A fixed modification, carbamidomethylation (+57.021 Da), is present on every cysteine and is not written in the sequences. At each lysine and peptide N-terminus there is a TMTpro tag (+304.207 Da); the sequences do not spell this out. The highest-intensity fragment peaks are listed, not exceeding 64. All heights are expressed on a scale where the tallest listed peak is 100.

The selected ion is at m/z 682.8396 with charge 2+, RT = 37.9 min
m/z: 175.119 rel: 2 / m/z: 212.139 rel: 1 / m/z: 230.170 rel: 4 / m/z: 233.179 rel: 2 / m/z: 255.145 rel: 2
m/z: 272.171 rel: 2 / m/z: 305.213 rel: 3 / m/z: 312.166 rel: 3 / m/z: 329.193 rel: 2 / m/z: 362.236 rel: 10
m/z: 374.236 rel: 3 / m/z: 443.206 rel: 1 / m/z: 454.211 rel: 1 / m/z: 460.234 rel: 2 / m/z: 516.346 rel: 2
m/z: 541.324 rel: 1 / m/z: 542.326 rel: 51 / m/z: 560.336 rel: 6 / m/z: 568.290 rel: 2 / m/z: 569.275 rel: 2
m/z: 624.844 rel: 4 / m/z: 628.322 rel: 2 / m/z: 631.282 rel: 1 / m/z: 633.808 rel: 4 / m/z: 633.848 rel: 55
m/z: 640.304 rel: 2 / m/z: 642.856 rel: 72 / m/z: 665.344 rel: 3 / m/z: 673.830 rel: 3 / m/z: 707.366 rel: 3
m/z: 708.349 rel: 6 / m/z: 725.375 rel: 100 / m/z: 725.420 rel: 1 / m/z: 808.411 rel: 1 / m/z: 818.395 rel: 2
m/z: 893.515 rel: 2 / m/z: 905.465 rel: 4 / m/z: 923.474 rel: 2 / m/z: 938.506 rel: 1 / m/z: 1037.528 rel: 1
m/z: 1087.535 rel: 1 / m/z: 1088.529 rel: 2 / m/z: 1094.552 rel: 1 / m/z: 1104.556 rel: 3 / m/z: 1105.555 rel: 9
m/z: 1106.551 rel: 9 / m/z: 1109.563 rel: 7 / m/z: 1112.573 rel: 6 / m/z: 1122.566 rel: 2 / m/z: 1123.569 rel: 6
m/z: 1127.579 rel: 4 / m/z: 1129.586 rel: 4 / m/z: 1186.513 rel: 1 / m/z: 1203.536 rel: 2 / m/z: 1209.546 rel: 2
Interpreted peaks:
* 175.119 = y1
* 255.145 = y2-NH3
* 272.171 = y2
* 305.213 = whole tag
* 312.166 = y3-NH3
* 329.193 = y3
* 362.236 = b1
* 443.206 = y4-NH3
* 454.211 = int. PPAMG
* 460.234 = y4
* 542.326 = b3-H3PO4
* 628.322 = y6
* 633.848 = prec-H3PO4++
* 640.304 = b3
* 673.830 = prec-H2O++
* 708.349 = y7-NH3
* 725.375 = y7
* 808.411 = y8-H3PO4
* 905.465 = y9-H3PO4
* 938.506 = b7-H3PO4
Assignment: GPT[+79.9663]PPAMGPR 99%
Monoisotopic mass: 1363.6644 Da
Precursor mass error: +0.2 ppm
Bond coverage: 7 of 9
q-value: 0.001
Organism: Homo sapiens

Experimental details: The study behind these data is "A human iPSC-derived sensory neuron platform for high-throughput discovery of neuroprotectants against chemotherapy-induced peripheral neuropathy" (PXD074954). This one is from Homo sapiens. The study builds a human iPSC-derived sensory neuron model of paclitaxel-induced axon degeneration and screens kinase inhibitors for neuroprotection, identifying STE20 kinases (MAP4K4, MINK1, TNIK) as targets. This dataset holds the 24 high-pH reversed-phase fractions of one TMTpro 18plex phosphoproteome multiplex, in which the compared conditions are mixed within each run. Recorded for this sample: run type: fraction series; extract: Fe-NTA phosphopeptide enrichment; fraction: 11. The proteins had been digested by trypsin. Instrument: Orbitrap Ascend; fragmentation: HCD.